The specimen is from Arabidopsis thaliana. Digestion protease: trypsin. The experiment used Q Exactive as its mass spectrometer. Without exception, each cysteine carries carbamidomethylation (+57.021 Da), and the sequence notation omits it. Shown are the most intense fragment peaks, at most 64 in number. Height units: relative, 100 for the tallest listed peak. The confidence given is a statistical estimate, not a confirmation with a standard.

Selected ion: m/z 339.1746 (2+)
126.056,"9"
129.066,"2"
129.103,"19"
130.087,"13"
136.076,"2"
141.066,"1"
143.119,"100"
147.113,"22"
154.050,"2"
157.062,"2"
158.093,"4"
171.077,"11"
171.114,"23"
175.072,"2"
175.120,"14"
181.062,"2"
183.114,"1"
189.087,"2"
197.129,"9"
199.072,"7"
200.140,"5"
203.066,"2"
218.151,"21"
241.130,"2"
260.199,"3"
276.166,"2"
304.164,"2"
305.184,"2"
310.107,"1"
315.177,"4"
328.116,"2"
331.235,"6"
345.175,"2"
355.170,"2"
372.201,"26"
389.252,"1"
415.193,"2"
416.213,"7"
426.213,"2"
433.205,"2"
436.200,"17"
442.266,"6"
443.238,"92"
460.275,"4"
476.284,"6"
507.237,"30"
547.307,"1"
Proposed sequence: GIAGGM[+15.9949]R - 0.85; alternatively something unlisted - 0.15
Modifications: oxidation on M6
Chemical formula: C26H48N10O9S
Precursor error: +3.0 ppm
Bond coverage: 3 of 6
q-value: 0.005
Protein match: Large ribosomal subunit protein uL15c (RPL15, P25873)
Measured neutral mass: 676.335 Da
Order taken from the database: G1-I2, G4-M6
Ion assignments:
  143.119 a2
  158.093 y1-NH3
  171.114 b2
  175.120 y1
  315.177 y3-CH4SO
  372.201 y4-CH4SO
  436.200 y4
  443.238 y5-CH4SO
  507.237 y5